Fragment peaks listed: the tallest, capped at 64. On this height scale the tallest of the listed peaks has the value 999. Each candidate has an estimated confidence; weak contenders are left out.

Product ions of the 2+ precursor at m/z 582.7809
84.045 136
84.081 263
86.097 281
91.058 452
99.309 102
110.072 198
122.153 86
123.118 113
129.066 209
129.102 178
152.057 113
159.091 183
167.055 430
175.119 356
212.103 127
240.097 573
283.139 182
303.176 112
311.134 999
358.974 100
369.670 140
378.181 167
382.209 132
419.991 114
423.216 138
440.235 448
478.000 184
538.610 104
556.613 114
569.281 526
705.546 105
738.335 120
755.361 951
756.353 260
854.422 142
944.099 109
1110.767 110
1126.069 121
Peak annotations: 175.119 = y1; 303.176 = y2; 440.235 = y3; 569.281 = y4; 755.361 = y5; 378.181 = y5^2; 854.422 = y6; 240.097 = b2; 311.134 = b3; 738.335 = y5-NH3; 369.670 = y5-NH3^2; 84.045 = a1; 212.103 = a2; 283.139 = a3; 110.072 = immonium H; 159.091 = immonium W
Leading candidate: [Gln->pyro-Glu]-QQAVWEHQR
Certainty: high
PTMs: cyclisation to pyroglutamate on the N-terminus; Elemental formula: C51H73N17O15; Precursor error: +0.0 ppm; Explained intensity: 58%; Bonds covered: 7 of 8; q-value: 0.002; Observed mass: 1163.547 Da; Order not shown by the fragments: Q1-Q2

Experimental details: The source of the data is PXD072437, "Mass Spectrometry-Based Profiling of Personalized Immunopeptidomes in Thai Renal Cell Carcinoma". The biological source of the sample is Homo sapiens. The sample: material: kidney tumour tissue; clinical group: renal cell carcinoma; extract: HLA class I immunopeptides (W6/32 immunoprecipitation); fraction: 1. Data were acquired on peptides that had not been treated with a protease. Acquired on Q Exactive HF.